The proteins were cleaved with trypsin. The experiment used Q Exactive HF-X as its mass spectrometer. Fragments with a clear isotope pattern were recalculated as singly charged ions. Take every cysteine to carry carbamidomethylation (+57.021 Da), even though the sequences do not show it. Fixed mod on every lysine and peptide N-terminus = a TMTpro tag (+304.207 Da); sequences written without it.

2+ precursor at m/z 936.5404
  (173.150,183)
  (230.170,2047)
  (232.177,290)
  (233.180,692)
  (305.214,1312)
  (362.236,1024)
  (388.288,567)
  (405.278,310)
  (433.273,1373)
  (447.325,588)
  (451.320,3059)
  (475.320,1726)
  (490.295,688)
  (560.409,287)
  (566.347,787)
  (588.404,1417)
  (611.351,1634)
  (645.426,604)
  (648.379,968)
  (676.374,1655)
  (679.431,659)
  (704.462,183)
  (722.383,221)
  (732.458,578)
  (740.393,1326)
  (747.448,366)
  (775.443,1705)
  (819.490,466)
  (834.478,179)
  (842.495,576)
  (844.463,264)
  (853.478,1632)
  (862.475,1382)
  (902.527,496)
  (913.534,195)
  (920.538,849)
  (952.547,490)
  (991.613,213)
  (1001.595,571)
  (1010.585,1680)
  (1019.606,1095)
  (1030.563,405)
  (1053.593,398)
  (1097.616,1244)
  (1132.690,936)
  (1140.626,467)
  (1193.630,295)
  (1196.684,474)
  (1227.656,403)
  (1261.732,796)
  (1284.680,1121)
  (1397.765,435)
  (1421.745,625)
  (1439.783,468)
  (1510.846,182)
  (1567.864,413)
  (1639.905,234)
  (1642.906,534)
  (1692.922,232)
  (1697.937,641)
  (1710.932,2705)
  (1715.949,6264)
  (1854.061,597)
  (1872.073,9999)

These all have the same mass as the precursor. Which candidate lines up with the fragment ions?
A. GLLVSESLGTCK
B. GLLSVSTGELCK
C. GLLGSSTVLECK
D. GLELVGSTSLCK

Answer: C (GLLGSSTVLECK). Matched b and y ions: 10 for A, 12 for B, 21 for C and 8 for D.

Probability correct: 99%
Marked peaks: 305.214 [intact tag], 362.236 [b(1)], 447.325 [a(2)], 451.320 [y(1)], 475.320 [b(2)], 560.409 [a(3)], 588.404 [b(3)], 611.351 [y(2)], 645.426 [b(4)], 704.462 [a(5)], 722.383 [y(3)-H2O], 732.458 [b(5)], 740.393 [y(3)], 819.490 [b(6)], 853.478 [y(4)], 902.527 [b(7)-H2O], 920.538 [b(7)], 952.547 [y(5)], 991.613 [a(8)], 1001.595 [b(8)-H2O], 1019.606 [b(8)], 1053.593 [y(6)], 1132.690 [b(9)], 1140.626 [y(7)], 1227.656 [y(8)], 1261.732 [b(10)], 1284.680 [y(9)], 1397.765 [y(10)], 1510.846 [y(11)], 1872.073 [p]